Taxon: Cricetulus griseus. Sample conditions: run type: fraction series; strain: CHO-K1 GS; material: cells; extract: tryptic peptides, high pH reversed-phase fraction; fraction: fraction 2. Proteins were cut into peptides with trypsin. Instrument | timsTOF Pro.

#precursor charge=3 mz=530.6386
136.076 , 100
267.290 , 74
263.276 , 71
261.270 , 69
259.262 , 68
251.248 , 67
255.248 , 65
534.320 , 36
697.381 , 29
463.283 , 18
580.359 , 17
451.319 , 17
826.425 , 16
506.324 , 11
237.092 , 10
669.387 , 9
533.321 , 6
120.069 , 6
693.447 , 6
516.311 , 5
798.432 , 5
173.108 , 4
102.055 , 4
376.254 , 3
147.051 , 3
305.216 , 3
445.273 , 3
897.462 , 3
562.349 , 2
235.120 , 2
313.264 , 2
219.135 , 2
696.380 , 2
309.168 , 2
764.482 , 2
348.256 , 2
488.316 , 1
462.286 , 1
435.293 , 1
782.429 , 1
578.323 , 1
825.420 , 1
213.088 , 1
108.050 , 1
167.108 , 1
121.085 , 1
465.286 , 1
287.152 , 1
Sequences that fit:
1. (tmtpro)-ASAYEALEK(tmtpro) (confidence 99%)
Modified residues: a TMTpro tag on the N-terminus and a TMTpro tag on K9; Chemical formula: C59[13C]14H118N12[15N]4O22; Precursor error: -1.1 ppm; Share of listed intensity explained: 38%; Cleavages seen: 8 of 8; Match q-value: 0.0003; Source protein: Mitochondrial import receptor subunit TOM34 (Tomm34, A0A3L7HDR5); Measured neutral mass: 1588.894 Da; Residues whose order the peaks leave open: none
Peak annotations: 102.055 Imm-E; 136.076 Imm-Y; 305.216 tag ion; 348.256 a1; 376.254 b1; 445.273 b2-H2O; 451.319 y1; 463.283 b2; 506.324 a3; 516.311 b3-H2O; 534.320 b3; 562.349 y2-H2O; 580.359 y2; 669.387 a4; 693.447 y3; 697.381 b4; 764.482 y4; 798.432 a5; 826.425 b5; 897.462 b6